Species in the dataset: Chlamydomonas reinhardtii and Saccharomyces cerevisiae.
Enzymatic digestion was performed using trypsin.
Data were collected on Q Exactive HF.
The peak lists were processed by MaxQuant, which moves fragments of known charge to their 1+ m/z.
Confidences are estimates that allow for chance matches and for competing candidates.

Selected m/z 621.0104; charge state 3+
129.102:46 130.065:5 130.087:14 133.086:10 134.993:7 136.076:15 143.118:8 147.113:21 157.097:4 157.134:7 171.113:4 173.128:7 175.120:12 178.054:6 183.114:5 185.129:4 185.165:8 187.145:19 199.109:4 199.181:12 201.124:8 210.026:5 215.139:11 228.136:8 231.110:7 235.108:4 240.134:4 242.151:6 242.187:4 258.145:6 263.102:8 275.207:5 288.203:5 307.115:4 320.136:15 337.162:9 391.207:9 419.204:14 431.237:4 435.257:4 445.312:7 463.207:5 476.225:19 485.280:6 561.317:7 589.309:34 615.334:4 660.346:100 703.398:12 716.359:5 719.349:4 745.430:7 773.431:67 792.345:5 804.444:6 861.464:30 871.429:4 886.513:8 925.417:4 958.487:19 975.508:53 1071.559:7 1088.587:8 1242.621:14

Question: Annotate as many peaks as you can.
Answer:
147.113  y(1) +K
275.207  y(2) +K
445.312  y(4) +GL
703.398  y(6) +EE
804.444  y(7) +T
861.464  y(8) +G
431.237  y(8)(2+)
975.508  y(9) +N
1088.587  y(10) +L
320.136  b(3) +(pyro)-QAH
419.204  b(4) +V
476.225  b(5) +G
589.309  b(6) +I
660.346  b(7) +A
773.431  b(8) +L
886.513  b(9) +L
129.102  y(1)-H2O
130.087  y(1)-NH3
958.487  y(9)-NH3
1071.559  y(10)-NH3
391.207  a(4)
561.317  a(6)
745.430  a(8)
615.334  p-NH3(3+)
143.118  int(GI-CO)
157.097  int(VG)
157.134  int(IA-CO)
171.113  int(GI)
185.129  int(IA)
228.136  int(LN)
242.151  int(GIA)
242.187  int(LK)

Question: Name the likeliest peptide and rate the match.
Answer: (pyro)-QAHVGIALLNGTEEGLKK, 99%

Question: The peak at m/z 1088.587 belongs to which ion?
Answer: The ion at m/z 1088.587 is y(10), corresponding to the last 10 residues (LNGTEEGLKK), charge 1+.

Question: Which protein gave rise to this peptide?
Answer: Endoplasmic reticulum transmembrane helix translocase (SPF1, P39986, Saccharomyces cerevisiae), residues 826 to 843.

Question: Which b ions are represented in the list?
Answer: b3, b4, b5, b6, b7, b8 and b9.

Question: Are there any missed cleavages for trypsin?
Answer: Number missed: 1, directly after K17.